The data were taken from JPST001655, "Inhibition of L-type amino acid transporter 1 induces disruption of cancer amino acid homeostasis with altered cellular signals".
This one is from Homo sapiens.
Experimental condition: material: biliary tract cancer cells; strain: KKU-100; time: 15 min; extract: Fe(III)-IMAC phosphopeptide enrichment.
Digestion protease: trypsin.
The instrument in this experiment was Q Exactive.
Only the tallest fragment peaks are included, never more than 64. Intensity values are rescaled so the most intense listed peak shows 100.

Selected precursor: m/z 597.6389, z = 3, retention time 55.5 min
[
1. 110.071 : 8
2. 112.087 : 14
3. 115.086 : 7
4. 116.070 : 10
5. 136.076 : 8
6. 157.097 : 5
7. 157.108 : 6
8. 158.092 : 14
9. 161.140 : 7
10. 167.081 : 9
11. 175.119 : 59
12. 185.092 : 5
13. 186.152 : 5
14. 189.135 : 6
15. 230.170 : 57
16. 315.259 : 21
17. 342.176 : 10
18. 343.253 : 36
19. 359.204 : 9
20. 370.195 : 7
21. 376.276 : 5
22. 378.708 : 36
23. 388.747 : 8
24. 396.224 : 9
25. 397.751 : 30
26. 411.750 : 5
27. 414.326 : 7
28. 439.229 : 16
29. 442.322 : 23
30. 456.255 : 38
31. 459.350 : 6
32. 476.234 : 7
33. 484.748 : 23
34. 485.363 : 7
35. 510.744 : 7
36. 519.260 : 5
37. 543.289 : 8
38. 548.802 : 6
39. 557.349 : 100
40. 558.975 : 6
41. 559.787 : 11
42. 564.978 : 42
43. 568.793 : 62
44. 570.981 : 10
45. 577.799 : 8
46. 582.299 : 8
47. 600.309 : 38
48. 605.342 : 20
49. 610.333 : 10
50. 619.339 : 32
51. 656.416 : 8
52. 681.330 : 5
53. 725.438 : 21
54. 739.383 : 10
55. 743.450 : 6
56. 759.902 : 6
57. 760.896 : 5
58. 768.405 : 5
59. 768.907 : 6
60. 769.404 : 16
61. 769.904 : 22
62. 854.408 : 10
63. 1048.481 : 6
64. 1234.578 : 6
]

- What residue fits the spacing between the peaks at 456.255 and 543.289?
  The spacing comes out at 87.034. That corresponds to serine (S), residue mass 87.032.

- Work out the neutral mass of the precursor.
  That works out to 1789.895 Da: (m/z − 1.00728) × 3.

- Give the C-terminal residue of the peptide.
  R (arginine).

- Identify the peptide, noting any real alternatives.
  [+229.1629]-LVDVS[+79.9663]PDRGSPPSR
P(correct): 0.99
Also possible: -

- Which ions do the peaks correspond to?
  y1	175.119
y3	359.204
y4	456.255
y5	543.289
y6	600.309
y7^2+	378.708
y9^2+	484.748
b1	343.253
b2	442.322
b3	557.349
b4	656.416
y1-H2O	157.108
y1-NH3	158.092
y3-NH3	342.176
y4-NH3	439.229
y6-H2O	582.299
y7-NH3	739.383
y7-NH3^2+	370.195
y8-NH3	854.408
y9-NH3^2+	476.234
y10-H3PO4^2+	519.260
y11-H3PO4^2+	568.793
b5-H3PO4	725.438
b10-H3PO4^2+	619.339
b13-H3PO4^2+	759.902
a1	315.259
a2	414.326
prec-H3PO4^3+	564.978
int(SP-CO)	157.097
int(SP-H2O)	167.081
int(SP)	185.092
imm R-NH3	112.087
intact tag	230.170

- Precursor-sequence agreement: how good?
  Expected m/z 597.6382; deviation +1.2 ppm.

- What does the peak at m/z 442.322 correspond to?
  It is b2 at m/z 442.322: the first 2 residues (LV), charge 1+.